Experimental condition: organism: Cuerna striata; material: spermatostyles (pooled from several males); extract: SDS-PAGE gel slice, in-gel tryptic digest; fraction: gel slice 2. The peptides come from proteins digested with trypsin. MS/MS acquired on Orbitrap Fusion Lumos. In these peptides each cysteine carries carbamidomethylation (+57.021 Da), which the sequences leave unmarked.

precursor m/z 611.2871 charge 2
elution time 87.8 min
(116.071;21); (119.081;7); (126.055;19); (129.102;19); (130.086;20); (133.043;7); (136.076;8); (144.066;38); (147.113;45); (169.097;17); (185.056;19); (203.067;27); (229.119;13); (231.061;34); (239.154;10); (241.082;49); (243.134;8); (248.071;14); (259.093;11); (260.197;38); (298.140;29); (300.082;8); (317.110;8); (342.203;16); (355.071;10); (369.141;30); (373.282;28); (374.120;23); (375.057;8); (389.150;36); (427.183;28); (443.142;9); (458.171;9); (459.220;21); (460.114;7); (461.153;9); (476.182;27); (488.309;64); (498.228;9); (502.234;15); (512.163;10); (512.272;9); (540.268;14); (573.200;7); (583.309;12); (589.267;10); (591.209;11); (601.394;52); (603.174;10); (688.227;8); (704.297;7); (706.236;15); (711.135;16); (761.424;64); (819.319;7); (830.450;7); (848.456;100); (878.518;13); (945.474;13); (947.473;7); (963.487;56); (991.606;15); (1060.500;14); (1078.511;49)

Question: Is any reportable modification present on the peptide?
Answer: Yes, the peptide is modified: acetylation on the N-terminus.

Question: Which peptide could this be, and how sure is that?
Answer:
1. [Acetyl]-TDDSCIDLLK - 99%

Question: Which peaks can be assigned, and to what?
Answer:
ion	m/z
a1	116.071
y1-18	129.102
y1-17	130.086
imm. C(cam)	133.043
b1	144.066
y1	147.113
DS-18 internal	185.056
DS internal	203.067
ID internal	229.119
DD internal	231.061
b2-18	241.082
SC internal	248.071
b2	259.093
y2	260.197
IDL internal	342.203
y3	373.282
b3	374.120
CID internal	389.150
b4-18	443.142
b4	461.153
DSCI internal	476.182
y4	488.309
CIDL internal	502.234
y5	601.394
b5-18	603.174
y6	761.424
y7-18	830.450
y7	848.456
y8-18	945.474
y8	963.487
y9-18	1060.500
y9	1078.511

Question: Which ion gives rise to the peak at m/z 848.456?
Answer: Assignment for m/z 848.456: y7, i.e. the last 7 residues (SCIDLLK), charge 1+.

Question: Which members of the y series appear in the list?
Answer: y1, y2, y3, y4, y5, y6, y7, y8 and y9.

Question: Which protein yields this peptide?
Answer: Uncharacterized protein (g.14412, A0A1B6EI83, Cuerna arida), residues 2 to 11.

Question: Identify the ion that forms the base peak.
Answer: The peak at m/z 848.456 is assigned to y7, which represents the last 7 residues (SCIDLLK), charge 1+.